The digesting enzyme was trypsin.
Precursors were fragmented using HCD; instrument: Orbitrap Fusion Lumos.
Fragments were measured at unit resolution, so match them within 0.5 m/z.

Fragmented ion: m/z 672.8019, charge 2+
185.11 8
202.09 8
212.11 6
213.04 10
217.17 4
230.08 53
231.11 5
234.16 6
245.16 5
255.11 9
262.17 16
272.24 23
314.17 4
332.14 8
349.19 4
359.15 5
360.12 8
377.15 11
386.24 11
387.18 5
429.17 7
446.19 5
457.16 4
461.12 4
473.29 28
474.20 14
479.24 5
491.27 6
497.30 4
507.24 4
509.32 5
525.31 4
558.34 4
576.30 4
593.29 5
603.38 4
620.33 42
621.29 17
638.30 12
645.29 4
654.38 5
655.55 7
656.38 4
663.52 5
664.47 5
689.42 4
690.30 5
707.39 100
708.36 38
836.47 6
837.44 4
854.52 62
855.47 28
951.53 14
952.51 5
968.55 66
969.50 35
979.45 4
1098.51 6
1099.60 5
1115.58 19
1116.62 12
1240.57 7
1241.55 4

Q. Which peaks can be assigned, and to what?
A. a2 at 202.09 | b2-18 at 212.11 | b2-17 at 213.04 | b2 at 230.08 | y2-17 at 255.11 | y2 at 272.24 | a3 at 349.19 | b3-18 at 359.15 | b3-17 at 360.12 | b3 at 377.15 | y3 at 386.24 | y4 at 473.29 | b4 at 491.27 | y9(2+) at 558.34 | y5-17 at 603.38 | y5 at 620.33 | b5 at 638.30 | y6-18 at 689.42 | y6-17 at 690.30 | y6 at 707.39 | y6 isotope at 708.36 | y7-18 at 836.47 | y7 at 854.52 | y7 isotope at 855.47 | y8-17 at 951.53 | y8-17 isotope at 952.51 | y8 at 968.55 | y8 isotope at 969.50 | y9-17 at 1098.51 | y9 at 1115.58 | y9 isotope at 1116.62

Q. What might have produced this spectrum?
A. DNFNFSFSNPR (very high, 99%)

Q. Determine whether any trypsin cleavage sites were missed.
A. The peptide contains none.